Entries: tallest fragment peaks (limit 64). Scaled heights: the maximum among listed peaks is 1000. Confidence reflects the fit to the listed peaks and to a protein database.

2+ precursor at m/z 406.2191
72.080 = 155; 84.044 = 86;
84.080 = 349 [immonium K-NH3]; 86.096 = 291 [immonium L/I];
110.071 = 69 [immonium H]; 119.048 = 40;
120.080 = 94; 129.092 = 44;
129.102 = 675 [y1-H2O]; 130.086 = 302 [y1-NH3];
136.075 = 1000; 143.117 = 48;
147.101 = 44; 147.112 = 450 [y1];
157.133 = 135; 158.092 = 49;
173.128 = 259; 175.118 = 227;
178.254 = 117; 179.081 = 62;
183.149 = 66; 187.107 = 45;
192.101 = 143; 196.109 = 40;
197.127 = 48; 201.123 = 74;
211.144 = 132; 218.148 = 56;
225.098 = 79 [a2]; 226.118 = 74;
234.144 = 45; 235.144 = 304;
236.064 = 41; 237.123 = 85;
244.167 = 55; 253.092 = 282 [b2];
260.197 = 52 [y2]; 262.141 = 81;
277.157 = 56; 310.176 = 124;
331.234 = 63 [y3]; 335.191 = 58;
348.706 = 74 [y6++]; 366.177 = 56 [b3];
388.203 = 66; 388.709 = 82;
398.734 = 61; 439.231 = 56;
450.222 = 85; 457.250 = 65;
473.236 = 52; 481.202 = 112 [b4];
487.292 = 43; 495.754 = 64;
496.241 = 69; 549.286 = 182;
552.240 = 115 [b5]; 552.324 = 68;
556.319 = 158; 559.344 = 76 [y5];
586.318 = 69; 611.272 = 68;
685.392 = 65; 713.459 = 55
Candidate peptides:
1. DHIDALK	0.99
Mods: none
Molecular formula: C35H58N10O12
Theoretical neutral mass: 810.4236 Da
Mass error: +0.1 ppm
Share of listed intensity explained: 37%
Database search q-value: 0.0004
Measured neutral mass: 810.424 Da
Residues whose order the peaks leave open: none

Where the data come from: Experimental condition: organism: Saccharomyces cerevisiae. Cleavage enzyme: trypsin. Method used for fragmentation: HCD.